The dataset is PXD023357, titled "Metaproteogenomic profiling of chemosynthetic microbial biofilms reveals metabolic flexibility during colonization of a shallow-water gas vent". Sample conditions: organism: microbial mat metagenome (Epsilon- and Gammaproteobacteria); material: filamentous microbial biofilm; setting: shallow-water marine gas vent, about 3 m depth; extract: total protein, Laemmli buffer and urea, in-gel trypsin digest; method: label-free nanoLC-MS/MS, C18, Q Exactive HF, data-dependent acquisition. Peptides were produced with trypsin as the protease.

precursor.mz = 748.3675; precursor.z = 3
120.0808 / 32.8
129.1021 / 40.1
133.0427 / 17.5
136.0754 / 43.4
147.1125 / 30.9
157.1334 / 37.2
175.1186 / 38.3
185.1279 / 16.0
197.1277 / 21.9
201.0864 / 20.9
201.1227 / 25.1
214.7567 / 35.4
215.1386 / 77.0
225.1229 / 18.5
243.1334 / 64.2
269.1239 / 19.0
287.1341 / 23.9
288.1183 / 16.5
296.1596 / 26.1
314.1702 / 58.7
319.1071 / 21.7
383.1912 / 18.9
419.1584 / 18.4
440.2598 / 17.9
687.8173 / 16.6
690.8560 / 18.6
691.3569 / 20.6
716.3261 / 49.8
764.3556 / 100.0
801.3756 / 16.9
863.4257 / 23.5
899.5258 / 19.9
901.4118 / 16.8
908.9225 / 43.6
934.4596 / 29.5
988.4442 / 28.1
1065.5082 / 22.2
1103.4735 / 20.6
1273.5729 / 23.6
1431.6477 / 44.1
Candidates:
* EIAIGGTAVGTGLN(deam)SHPEFSER - leaning
* EIAIGGTAVGTGIN(deam)SHPEFSER - doubtful
Precursor neutral mass: 2242.081 Da
Marked peaks (top candidate): 175.1186 (y1), 764.3556 (y6), 901.4118 (y7), 988.4442 (y8), 1103.4735 (y9), 1273.5729 (y11), 687.8173 (y12(2+)), 1431.6477 (y13), 716.3261 (y13(2+)), 801.3756 (y15(2+)), 908.9225 (y18(2+)), 243.1334 (b2), 314.1702 (b3), 287.1341 (y2-NH3), 225.1229 (b2-H2O), 296.1596 (b3-H2O), 215.1386 (a2), 157.1334 (int(IA-CO)), 185.1279 (int(IA)), 120.0808 (Imm-F)